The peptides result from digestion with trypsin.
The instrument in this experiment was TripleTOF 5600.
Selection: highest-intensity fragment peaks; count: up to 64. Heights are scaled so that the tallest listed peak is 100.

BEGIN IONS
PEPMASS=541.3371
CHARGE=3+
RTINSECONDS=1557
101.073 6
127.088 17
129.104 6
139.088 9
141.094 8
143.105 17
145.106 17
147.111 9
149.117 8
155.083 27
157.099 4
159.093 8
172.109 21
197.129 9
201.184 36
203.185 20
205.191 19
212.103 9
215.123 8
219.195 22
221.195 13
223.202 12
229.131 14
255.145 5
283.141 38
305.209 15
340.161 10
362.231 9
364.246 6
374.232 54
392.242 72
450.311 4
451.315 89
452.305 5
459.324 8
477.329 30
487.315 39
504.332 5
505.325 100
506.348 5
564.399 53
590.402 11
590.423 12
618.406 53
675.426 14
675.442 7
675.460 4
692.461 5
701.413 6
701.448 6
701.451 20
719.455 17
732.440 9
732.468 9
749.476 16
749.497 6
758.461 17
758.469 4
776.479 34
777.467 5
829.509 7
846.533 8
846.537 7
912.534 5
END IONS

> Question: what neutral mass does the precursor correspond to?
Take the m/z, subtract 1.00728, multiply what remains by 3, and you get 1620.989 Da.

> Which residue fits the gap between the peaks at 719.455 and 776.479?
The residue mass of glycine (G) is 57.021, which matches the gap of 57.024.

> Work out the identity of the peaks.
y1 +K[iTRAQ8plex] 451.315, y2 +L 564.399, y3 +Q 692.461, y4 +G 749.476, y5 +P 846.537, b1 +[iTRAQ8plex]-S 392.242, b2 +L 505.325, b3 +L 618.406, b4 +T 719.455, b5 +G 776.479, y3-NH3 675.426, y5-NH3 829.509, b2-H2O 487.315, b4-H2O 701.451, b5-H2O 758.469, b7-H2O 912.534, a1 364.246, a2 477.329, a3 590.423, int GPG 212.103, int GPGQ 340.161, tag ion 305.209

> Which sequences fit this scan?
[iTRAQ8plex]-SLLTGPGQLK[iTRAQ8plex]
ID confidence: very strong

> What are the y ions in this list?
y1, y2, y3, y4 and y5.

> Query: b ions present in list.
b1, b2, b3, b4 and b5.

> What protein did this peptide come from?
Phosphoglucomutase 5 (PGM5, A0ABI7ZEQ0), residues 215 to 224.

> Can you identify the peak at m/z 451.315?
Identity of m/z 451.315: y1 - the last residue (K), charge 1+.